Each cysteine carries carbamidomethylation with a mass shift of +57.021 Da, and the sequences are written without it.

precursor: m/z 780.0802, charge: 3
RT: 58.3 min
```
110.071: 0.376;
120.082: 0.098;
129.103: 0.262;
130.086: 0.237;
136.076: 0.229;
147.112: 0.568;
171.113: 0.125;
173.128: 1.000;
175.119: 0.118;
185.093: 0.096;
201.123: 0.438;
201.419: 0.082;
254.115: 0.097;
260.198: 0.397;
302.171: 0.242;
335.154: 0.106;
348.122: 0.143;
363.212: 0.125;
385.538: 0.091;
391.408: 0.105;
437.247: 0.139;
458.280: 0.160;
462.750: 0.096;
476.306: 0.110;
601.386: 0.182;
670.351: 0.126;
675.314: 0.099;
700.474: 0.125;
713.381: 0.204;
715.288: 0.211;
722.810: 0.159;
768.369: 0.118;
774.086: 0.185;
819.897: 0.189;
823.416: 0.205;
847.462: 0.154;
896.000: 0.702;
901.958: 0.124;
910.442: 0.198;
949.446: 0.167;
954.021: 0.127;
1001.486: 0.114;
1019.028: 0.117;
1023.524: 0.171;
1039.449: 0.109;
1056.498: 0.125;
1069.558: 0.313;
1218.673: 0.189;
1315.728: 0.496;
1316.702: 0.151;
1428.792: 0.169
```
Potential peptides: {"SLTMDPHKLPSSSEQVILDLK": 0.99}
Matched intensity: 66% | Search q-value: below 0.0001 | Precursor neutral mass: 2337.219 Da | Residues the ladder does not order: S1-L2, M4-D5, H7-K8, S11-Q15, I17-D19
Identified fragments: 110.071 [immonium H] | 129.103 [y1-H2O] | 130.086 [y1-NH3] | 147.112 [y1] | 173.128 [a2] | 185.093 [int PS] | 201.123 [b2] | 260.198 [y2] | 302.171 [b3] | 348.122 [int TMD] | 363.212 [int PHK] | 601.386 [y5] | 700.474 [y6] | 774.086 [parent-H2O³⁺] | 819.897 [b15²⁺] | 847.462 [y15²⁺] | 896.000 [y16²⁺] | 910.442 [b8] | 1019.028 [y18²⁺] | 1023.524 [b9] | 1069.558 [y19²⁺] | 1218.673 [y11] | 1315.728 [y12] | 1428.792 [y13]

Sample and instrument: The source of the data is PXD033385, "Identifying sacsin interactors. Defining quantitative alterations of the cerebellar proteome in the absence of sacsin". The study covers Homo sapiens and Mus musculus. Mouse cerebellum lysed in 8 M urea, in-solution trypsin digestion, label-free nLC-ESI-MS/MS on Orbitrap Exploris 480; sacsin immunoprecipitation eluates from differentiated SH-SY5Y cells analysed on Q Exactive HF. Sample details: strain: C57BL/6; material: cerebellum; genotype: wild type; extract: whole tissue lysate (8 M urea); method: Orbitrap Exploris 480. Digestion protease: trypsin. Ions fragmented via HCD.